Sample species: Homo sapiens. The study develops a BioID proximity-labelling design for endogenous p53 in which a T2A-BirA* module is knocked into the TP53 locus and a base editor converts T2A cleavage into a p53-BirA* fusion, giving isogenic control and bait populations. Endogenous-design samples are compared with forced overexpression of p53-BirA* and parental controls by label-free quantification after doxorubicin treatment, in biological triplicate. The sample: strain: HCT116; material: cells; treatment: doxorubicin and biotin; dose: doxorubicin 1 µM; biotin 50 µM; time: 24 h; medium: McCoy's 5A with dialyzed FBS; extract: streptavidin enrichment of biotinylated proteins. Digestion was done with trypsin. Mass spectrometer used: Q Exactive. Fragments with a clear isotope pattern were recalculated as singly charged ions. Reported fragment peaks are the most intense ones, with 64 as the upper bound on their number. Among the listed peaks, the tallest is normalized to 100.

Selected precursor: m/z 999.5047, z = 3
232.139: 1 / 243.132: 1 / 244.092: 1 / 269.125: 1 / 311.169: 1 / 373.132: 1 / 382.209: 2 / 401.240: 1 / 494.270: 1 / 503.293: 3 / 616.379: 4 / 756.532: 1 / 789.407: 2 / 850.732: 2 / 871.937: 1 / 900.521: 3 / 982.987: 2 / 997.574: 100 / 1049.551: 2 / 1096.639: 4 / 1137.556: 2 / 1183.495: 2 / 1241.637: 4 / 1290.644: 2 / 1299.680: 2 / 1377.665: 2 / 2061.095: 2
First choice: LELSQFAGYQLYDNEEVPGGGIITGIGR
Estimated confidence: 90%
Modified residues: none | Formula: C134H206N34O44 | Bond coverage: 9 of 27 | Protein match: Methylcrotonoyl-CoA carboxylase beta chain, mitochondrial (MCCC2, Q9HCC0) | Protein's organism: Homo sapiens | Neutral mass: 2995.492 Da | Specificity: one end was not made by the enzyme | Order taken from the database: L1-E2, L3-A7, G8-Q10, L11-E16, G19-I22, T24-I26, G27-R28
Fragment ions: 232.14 -> y2, 243.13 -> b2, 244.09 -> NE internal, 269.13 -> PGGG internal, 311.17 -> VPGG internal, 373.13 -> NEE internal, 382.21 -> PGGGI internal, 503.29 -> y5, 616.38 -> y6, 789.41 -> b7, 900.52 -> y10, 997.57 -> y11, 1096.64 -> y12, 1137.56 -> b10, 1377.67 -> y26²⁺